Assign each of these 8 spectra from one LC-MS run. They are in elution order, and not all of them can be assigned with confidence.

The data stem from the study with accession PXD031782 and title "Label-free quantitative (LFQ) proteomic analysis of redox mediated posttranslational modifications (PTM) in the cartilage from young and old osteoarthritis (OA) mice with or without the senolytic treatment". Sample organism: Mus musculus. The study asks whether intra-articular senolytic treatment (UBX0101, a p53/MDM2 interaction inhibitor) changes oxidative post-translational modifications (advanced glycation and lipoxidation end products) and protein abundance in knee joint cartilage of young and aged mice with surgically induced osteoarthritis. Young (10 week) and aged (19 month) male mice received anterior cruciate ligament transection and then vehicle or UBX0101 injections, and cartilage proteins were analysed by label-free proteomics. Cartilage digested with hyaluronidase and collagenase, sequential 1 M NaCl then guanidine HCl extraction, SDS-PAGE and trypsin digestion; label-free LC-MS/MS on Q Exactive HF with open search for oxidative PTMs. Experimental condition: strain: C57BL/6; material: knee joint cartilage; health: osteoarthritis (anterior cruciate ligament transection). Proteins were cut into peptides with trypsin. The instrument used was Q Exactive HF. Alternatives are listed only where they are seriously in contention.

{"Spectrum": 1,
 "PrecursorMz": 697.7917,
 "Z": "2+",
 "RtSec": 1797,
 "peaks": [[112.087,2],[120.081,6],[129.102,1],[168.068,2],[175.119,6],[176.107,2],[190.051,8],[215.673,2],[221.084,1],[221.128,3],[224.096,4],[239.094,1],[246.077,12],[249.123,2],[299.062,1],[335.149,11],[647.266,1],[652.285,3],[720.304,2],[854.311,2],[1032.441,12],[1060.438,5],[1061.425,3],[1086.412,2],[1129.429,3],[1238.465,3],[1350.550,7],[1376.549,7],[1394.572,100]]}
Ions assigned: imm. R-NH3 112.087, imm. F 120.081, y_1 175.119, a_2 221.128, b_2 249.123, y_2 335.149, y_6 720.304, y_7-NH3 854.311, a_9 1032.441, b_9 1060.438, y_9-NH3 1129.429, precursor 1394.572
Best match: FTFQEAANEC(+57.02)R, carrying a sodium ion in place of a proton (+21.982 Da) at an undetermined site
Confidence in the match: about even
Neutral mass: 1393.569 Da

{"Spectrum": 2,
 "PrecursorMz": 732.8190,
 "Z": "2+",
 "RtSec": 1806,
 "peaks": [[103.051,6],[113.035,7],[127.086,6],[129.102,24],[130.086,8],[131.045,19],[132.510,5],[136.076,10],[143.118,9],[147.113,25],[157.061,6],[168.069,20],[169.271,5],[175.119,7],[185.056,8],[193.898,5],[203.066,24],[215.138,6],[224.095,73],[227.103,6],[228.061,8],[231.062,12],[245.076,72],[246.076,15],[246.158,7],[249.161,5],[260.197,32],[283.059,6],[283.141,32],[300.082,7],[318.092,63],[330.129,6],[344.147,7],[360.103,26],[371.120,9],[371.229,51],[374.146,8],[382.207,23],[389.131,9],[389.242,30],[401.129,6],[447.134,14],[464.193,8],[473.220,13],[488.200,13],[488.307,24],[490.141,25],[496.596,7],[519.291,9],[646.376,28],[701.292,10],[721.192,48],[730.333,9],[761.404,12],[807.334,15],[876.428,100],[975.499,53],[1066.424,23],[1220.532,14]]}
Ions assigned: -
Best match: unknown
Neutral mass: 1463.623 Da

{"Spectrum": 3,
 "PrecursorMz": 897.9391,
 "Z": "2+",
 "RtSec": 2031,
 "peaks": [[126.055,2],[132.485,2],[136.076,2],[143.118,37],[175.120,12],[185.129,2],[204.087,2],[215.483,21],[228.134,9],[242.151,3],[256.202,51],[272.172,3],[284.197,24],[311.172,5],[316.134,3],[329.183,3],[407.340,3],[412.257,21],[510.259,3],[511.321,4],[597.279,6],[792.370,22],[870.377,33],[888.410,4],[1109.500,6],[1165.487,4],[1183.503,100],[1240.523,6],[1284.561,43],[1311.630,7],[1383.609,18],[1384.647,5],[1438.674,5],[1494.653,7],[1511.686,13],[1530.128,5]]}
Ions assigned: imm. Y 136.076, a_1 143.118, y_1 175.120, internal QV 228.134, internal LQ 242.151, a_2 256.202, b_2 284.197, internal QVT-H2O 311.172, internal QVT 329.183, b_3 412.257, b_4 511.321, y_4 597.279, y_7 870.377, y_10-H2O 1165.487, y_10 1183.503, y_11 1284.561, y_12 1383.609, y_13-NH3 1494.653, y_13 1511.686
Best match: (+57.02)-LLQVTPTDSGEYVC(+57.02)R
Confidence in the match: about even
Neutral mass: 1793.864 Da

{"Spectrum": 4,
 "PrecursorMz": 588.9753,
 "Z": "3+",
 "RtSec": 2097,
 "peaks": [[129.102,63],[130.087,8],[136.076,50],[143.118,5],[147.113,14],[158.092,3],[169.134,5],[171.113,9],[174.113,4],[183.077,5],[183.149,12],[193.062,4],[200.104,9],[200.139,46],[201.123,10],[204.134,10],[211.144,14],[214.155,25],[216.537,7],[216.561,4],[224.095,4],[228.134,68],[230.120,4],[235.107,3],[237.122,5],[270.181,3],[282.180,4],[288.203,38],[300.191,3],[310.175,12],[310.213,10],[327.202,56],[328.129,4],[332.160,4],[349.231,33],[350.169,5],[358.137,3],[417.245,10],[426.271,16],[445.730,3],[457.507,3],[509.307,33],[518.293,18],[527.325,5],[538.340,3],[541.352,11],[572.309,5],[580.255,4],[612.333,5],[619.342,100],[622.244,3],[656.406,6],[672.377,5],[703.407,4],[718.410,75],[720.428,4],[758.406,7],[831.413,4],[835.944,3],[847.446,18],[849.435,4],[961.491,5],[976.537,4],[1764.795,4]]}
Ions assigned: a_1 129.102, imm. Y 136.076, internal AV-CO 143.118, y_1-NH3 158.092, internal AV 171.113, a_2 200.139, internal VT 201.123, b_2 228.134, internal AVV 270.181, internal VVT-H2O 282.180, y_2 288.203, internal VVT 300.191, y_5(2+) 310.175, b_3 327.202, internal NNE 358.137, y_3 417.245, b_4 426.271, b_5-H2O 509.307, y_4 518.293, b_5 527.325, y_5 619.342, b_6-H2O 672.377, y_6 718.410, y_7 847.446, y_8 961.491
Best match: (+57.02)-VAVVTYNNEVTTEIR
Confidence in the match: more likely than not
Neutral mass: 1763.904 Da

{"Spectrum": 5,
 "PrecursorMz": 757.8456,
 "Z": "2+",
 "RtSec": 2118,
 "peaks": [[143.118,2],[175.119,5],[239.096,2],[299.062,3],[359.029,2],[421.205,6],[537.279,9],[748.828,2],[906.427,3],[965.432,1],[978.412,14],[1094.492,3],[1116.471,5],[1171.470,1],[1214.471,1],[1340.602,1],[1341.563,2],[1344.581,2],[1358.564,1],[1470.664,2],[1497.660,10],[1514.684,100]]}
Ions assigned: a_2 143.118, y_1 175.119, b_4 421.205, y_4 537.279, b_9 978.412, y_9 1094.492, y_10-NH3 1214.471, y_11 1344.581, precursor 1514.684
Best match: GLIDEANQDFTNR and a sodium ion in place of a proton (+21.982 Da), position not fixed by the fragments
Confidence in the match: about even
Neutral mass: 1513.677 Da

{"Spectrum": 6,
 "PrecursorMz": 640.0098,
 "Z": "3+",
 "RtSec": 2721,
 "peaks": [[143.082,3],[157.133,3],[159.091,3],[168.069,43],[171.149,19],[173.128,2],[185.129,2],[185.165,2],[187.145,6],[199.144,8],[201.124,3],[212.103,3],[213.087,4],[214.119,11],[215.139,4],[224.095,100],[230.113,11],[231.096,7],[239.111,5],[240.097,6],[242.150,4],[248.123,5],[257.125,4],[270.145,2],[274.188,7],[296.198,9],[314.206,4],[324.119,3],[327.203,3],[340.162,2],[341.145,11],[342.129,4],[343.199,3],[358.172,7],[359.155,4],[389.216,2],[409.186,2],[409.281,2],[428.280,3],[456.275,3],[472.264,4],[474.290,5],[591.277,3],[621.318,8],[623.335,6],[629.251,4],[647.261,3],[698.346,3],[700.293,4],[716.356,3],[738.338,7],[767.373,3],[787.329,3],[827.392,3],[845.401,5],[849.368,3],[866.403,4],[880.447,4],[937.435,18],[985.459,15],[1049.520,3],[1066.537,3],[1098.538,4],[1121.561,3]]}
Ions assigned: a_2 171.149, b_2 199.144, y_2-H2O 230.113, y_2-NH3 231.096, y_2 248.123, internal SIL-H2O 296.198, internal SIL 314.206, b_4 343.199, y_3-H2O 358.172, y_3-NH3 359.155, b_8-H2O 698.346, b_8 716.356, b_9-H2O 827.392, b_9 845.401, b_11-H2O 985.459, b_12-H2O 1098.538
Best match: VVSGSGTQEASILVTIQQT
Confidence in the match: highly likely
Mods: none
Precursor mass error: +1.1 ppm
Neutral mass: 1917.008 Da
Residues whose order the peaks leave open: S3-G4, S5-Q8, A10-Q17, Q18-T19

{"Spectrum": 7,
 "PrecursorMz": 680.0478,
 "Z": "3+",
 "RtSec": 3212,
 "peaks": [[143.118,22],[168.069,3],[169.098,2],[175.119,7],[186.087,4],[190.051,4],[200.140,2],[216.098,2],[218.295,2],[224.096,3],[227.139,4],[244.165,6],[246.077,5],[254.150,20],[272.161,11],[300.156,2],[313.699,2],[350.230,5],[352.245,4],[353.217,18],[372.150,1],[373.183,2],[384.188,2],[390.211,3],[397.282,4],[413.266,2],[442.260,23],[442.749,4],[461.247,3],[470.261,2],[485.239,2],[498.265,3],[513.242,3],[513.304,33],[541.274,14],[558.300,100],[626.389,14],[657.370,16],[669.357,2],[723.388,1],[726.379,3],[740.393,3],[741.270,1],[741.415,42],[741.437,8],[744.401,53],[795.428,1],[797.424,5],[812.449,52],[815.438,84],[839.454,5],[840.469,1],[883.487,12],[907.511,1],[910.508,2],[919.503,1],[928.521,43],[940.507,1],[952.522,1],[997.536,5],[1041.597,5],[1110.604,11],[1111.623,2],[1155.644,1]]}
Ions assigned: a_1 143.118, internal PA 169.098, y_1 175.119, internal AN 186.087, internal SQ 216.098, a_2 244.165, b_2-H2O 254.150, b_2 272.161, internal ALD 300.156, b_3-H2O 353.217, internal DAAN 372.150, y_3-NH3 373.183, internal PASQ 384.188, y_3 390.211, b_4 442.260, y_4 461.247, b_5 513.304, y_5-NH3 541.274, y_5 558.300, b_6 626.389, y_6 657.370, b_7 741.415, y_7 744.401, y_8-H2O 797.424, b_8 812.449, y_8 815.438, b_9 883.487, y_9-H2O 910.508, y_9 928.521, b_10 997.536, y_10 1041.597, b_11 1110.604, y_11 1155.644
Best match: (+57.02)-ITVAALDAANLLASVPASQR
Confidence in the match: more likely than not
Neutral mass: 2037.122 Da

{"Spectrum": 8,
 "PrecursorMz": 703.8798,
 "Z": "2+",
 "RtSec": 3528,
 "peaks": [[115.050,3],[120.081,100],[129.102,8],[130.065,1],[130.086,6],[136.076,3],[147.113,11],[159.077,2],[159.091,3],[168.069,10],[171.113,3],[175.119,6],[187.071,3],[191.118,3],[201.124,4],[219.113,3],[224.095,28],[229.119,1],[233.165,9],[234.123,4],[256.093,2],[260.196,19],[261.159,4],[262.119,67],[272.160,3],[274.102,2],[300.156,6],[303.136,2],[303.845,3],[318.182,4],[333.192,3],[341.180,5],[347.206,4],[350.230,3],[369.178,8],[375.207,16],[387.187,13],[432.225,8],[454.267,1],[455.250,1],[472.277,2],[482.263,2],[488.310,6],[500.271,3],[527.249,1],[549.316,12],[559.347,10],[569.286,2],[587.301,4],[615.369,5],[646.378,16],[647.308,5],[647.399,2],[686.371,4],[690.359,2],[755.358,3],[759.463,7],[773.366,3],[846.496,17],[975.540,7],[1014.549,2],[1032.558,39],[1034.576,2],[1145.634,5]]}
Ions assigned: b_1 115.050, imm. F 120.081, y_1-H2O 129.102, y_1-NH3 130.086, y_1 147.113, internal SA 159.077, internal LG 171.113, internal GE 187.071, internal SI 201.124, internal LD 229.119, internal FL-CO 233.165, a_2 234.123, internal GES-H2O 256.093, y_2 260.196, internal FL 261.159, b_2 262.119, internal ISA 272.160, internal GES 274.102, internal LGE 300.156, internal FLG 318.182, a_3 347.206, b_3 375.207, internal LGES 387.187, b_4 432.225, y_4 488.310, y_5 559.347, y_6 646.378, y_7 759.463, y_8 846.496, y_9 975.540, y_10-H2O 1014.549, y_10 1032.558, y_11 1145.634
Best match: (+43.01)-AFLGESISALDIK
Confidence in the match: highly likely
Mods: carbamylation on the N-terminus
Precursor mass error: -0.2 ppm
Neutral mass: 1405.745 Da
Residues whose order the peaks leave open: L10-D11